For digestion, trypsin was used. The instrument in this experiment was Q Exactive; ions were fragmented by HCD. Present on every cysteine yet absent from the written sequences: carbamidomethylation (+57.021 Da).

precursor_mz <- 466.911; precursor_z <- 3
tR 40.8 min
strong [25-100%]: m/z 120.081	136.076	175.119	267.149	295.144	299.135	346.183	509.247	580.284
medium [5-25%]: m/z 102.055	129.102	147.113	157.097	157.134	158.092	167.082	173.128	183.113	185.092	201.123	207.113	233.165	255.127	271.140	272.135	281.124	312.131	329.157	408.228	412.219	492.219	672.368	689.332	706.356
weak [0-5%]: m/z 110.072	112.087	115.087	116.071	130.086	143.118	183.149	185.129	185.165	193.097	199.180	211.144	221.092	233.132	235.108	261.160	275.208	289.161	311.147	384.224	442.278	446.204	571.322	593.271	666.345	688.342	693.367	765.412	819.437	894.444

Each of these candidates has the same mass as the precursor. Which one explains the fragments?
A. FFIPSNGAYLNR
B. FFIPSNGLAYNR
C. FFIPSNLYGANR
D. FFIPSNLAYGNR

(D)
Matched b and y ions per candidate: 7 for A, 7 for B, 9 for C and 12 for D.

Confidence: 99%
Identified fragments:
m/z 509.25: y4
m/z 120.08: immonium F
m/z 136.08: immonium Y
m/z 580.28: y5
m/z 346.18: y3
m/z 295.14: b2
m/z 267.15: a2
m/z 299.14: PSN internal
m/z 175.12: y1
m/z 281.12: PSN-H2O internal
m/z 706.36: b6
m/z 408.23: b3
m/z 233.17: FI-CO internal
m/z 207.11: AY-CO internal
m/z 412.22: IPSN internal
m/z 492.22: y4-NH3
m/z 185.09: PS internal
m/z 157.13: LA-CO internal
m/z 158.09: y1-NH3
m/z 272.14: y2-NH3
m/z 329.16: y3-NH3
m/z 167.08: PS-H2O internal
m/z 255.13: y4++
m/z 689.33: b6-NH3
m/z 157.10: PS-CO internal
m/z 693.37: y6
m/z 183.15: IP-CO internal
m/z 112.09: immonium R-NH3
m/z 185.13: LA internal
m/z 261.16: FI internal
m/z 235.11: AY internal
m/z 894.44: y8
m/z 819.44: b7
m/z 688.34: b6-H2O
m/z 193.10: YG-CO internal
m/z 221.09: YG internal
m/z 211.14: IP internal
m/z 289.16: y2